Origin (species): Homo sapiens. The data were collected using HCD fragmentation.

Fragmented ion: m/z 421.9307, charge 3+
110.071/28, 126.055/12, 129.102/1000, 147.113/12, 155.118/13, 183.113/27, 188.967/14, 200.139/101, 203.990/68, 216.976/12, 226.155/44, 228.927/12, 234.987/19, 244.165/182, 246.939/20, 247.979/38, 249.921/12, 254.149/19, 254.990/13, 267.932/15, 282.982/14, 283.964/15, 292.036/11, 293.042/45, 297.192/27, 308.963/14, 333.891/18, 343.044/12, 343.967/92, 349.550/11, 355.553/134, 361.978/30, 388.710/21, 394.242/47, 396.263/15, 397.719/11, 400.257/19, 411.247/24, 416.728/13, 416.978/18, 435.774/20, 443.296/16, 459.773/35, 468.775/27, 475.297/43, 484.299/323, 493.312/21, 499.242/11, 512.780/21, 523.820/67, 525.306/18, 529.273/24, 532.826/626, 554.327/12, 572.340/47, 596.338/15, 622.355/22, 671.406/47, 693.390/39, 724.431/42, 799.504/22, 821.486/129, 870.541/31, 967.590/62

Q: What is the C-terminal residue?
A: It is lysine (K).

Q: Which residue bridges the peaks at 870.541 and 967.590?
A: Observed difference: 97.049. Matching residue: proline (P). Residue mass: 97.053.

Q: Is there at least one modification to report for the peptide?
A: No, none to report.

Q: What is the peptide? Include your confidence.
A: AKPPAKVEAKPK (0.99)

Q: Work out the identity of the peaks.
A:
ion	m/z
y1	147.11
y2	244.17
y4	443.30
y5	572.34
y6	671.41
y7	799.50
y7(2+)	400.26
y8	870.54
y8(2+)	435.77
y9	967.59
y9(2+)	484.30
y10(2+)	532.83
y10(3+)	355.55
b2	200.14
b3	297.19
b4	394.24
b8	821.49
b8(2+)	411.25
y1-H2O	129.10
y2-H2O	226.16
y5-H2O	554.33
y9-H2O(2+)	475.30
y10-H2O(2+)	523.82
b2-NH3	183.11
internal-PAKV	396.26
internal-PPAKV	493.31
internal-PAKVE	525.31
internal-PAKVEA	596.34
internal-PPAKVE	622.36